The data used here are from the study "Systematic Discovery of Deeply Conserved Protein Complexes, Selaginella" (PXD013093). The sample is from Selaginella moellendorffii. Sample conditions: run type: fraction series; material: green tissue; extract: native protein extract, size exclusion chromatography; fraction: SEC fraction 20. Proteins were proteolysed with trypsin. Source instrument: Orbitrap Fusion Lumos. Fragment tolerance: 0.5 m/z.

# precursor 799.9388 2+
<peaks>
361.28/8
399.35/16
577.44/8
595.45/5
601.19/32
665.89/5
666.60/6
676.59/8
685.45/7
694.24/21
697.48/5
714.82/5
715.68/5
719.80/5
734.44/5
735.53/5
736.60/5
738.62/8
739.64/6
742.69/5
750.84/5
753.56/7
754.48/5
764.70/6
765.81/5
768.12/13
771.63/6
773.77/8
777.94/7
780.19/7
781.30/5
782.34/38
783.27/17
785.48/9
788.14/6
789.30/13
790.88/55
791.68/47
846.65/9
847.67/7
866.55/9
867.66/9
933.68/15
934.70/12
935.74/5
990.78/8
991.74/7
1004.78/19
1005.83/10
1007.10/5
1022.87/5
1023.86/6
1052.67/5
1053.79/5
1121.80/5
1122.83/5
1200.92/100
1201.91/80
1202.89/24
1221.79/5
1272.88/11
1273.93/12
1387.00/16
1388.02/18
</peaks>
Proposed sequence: VIGEPVASGLVLDDSK
Conf.: 99%
Lower-ranked matches: none close
Modified residues: none | Monoisotopic mass: 1597.8563 Da | Mass error: +4.2 ppm | Explained intensity: 49% | Backbone bonds with an ion: 7 of 15 | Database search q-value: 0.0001 | Precursor neutral mass: 1597.863 Da | Residues the ladder does not order: V1-I2, G3-E4, P5-V6, G9-L10, L12-K16
Peak labels: 1200.92: y12, 1201.91: y12+i, 790.88: precursor-H2O(2+), 601.19: y12(2+), 694.24: y14(2+), 1004.78: y10 or b11-H2O, 1387.00: y14, 399.35: b4, 933.68: y9, 846.65: y8, 577.44: y5, 676.59: y6, 753.56: b8, 771.63: y7-H2O, 666.60: b7, 1022.87: b11, 595.45: b6